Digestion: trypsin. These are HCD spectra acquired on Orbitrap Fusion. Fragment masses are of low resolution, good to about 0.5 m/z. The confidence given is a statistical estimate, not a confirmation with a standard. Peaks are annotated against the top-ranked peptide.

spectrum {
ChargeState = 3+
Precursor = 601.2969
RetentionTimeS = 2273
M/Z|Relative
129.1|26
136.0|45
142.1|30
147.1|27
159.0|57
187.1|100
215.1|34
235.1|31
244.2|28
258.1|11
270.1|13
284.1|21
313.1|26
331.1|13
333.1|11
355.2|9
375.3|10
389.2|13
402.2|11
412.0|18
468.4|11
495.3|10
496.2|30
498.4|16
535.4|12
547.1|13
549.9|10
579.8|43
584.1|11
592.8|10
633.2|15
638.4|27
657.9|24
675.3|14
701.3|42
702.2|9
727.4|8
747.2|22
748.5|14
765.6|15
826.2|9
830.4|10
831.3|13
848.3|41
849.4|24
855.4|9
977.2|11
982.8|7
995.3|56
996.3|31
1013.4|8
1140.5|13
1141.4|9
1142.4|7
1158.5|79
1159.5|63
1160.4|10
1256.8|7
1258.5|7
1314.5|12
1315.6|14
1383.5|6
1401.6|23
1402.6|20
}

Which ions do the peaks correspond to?
147.1 -> y1 +K; 333.1 -> y3 +GE; 496.2 -> y4 +Y; 633.2 -> y5 +H; 747.2 -> y6 +N; 848.3 -> y7 +T; 995.3 -> y8 +F; 498.4 -> y8 2+; 1158.5 -> y9 +Y; 579.8 -> y9 2+; 1314.5 -> y11 +GV; 657.9 -> y11 2+; 1401.6 -> y12 +S; 701.3 -> y12 2+; 215.1 -> b2 +IT; 129.1 -> y1-H2O; 258.1 -> y2-H2O; 830.4 -> y7-H2O; 831.3 -> y7-NH3; 1140.5 -> y9-H2O; 1383.5 -> y12-H2O; 284.1 -> b3-H2O; 187.1 -> a2; 136.0 -> imm. Y; 849.4 -> y7 13C; 996.3 -> y8 13C; 1141.4 -> y9-H2O 13C; 1159.5 -> y9 13C; 1402.6 -> y12 13C

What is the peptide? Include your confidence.
- ITSVSGVYFTNHYGEK 0.99

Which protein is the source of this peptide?
TRPM8 channel-associated factor homolog (LOC108711268, A0A1L8GZZ1), residues 173 to 188.

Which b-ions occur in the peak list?
b2.